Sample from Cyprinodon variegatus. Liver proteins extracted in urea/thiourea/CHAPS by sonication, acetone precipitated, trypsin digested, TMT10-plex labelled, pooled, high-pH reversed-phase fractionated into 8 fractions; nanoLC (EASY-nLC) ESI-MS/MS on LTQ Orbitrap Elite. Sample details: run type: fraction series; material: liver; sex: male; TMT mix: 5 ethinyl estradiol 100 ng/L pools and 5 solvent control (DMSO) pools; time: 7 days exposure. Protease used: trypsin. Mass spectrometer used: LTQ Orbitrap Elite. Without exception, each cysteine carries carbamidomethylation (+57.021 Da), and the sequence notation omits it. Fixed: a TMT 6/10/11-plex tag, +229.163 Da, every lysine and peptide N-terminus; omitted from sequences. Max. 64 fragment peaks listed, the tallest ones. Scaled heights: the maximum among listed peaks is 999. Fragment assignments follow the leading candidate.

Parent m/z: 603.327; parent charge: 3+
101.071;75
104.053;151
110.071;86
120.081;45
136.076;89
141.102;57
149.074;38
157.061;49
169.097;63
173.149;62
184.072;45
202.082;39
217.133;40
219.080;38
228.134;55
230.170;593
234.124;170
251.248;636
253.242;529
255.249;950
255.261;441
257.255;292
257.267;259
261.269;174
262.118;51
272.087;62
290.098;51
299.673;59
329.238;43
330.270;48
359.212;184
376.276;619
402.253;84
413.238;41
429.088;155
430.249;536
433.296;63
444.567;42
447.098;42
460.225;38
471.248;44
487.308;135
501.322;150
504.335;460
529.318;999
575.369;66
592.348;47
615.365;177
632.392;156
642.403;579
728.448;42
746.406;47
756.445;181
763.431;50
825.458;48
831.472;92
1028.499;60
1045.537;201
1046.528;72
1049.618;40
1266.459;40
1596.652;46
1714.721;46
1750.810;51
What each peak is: y1 (376.276); y2 (504.335); y3 (632.392); y4 (763.431); b1 (359.212); b2 (430.249); b3 (529.318); b4 (642.403); b5 (756.445); b8 (1045.537); y2-NH3 (487.308); y3-NH3 (615.365); y4-NH3 (746.406); b6-H2O (825.458); b8-NH3 (1028.499); a2 (402.253); a3 (501.322); a5 (728.448); int NS-H2O (184.072); int NS (202.082); int LN (228.134); int SSD-H2O (272.087); int SSD (290.098); immonium Q (101.071); immonium M (104.053); tag ion (230.170)
Best match: EAVLNSSDMQQK
Probability correct: 99%
Alternatives: nothing close
PTMs: only the fixed ones
Cleavages seen: 9 of 11
Species: Cyprinodon variegatus
Observed mass: 1806.959 Da
Peptide ends: one end was not made by the enzyme